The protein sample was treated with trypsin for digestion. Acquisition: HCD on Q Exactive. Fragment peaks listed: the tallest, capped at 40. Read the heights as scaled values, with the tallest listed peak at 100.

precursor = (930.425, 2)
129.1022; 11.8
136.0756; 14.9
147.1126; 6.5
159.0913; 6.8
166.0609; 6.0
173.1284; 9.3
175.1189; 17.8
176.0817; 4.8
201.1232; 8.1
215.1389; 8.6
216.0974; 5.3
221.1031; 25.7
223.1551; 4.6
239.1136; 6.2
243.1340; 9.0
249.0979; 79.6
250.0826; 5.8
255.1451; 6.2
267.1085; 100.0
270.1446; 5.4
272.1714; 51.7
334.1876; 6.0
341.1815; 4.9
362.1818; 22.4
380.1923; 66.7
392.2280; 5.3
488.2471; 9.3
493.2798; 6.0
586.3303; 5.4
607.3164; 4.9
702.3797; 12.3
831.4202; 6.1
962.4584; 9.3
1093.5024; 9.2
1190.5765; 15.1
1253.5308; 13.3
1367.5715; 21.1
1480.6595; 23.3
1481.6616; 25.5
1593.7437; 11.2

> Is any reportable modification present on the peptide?
Yes, the peptide has carbamidomethylation on C6.

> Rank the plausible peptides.
1. EHILNC(+57.02)MMETISEPR (confidence 99%)

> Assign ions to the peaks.
int IS-CO: 173.13
y1: 175.12
int IS: 201.12
int TI: 215.14
a2: 239.11
b2-H2O: 249.10
y2-NH3: 255.15
b2: 267.11
y2: 272.17
b3-H2O: 362.18
b3: 380.19
y4: 488.25
b4: 493.28
b5: 607.32
y6: 702.38
y7: 831.42
y8: 962.46
y9: 1093.50
y10: 1253.53
y11: 1367.57
y12: 1480.66
y12 isotope: 1481.66
y13: 1593.74

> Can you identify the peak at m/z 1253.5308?
m/z 1253.5308 is identified as y10, representing the last 10 residues (CMMETISEPR), charge 1+.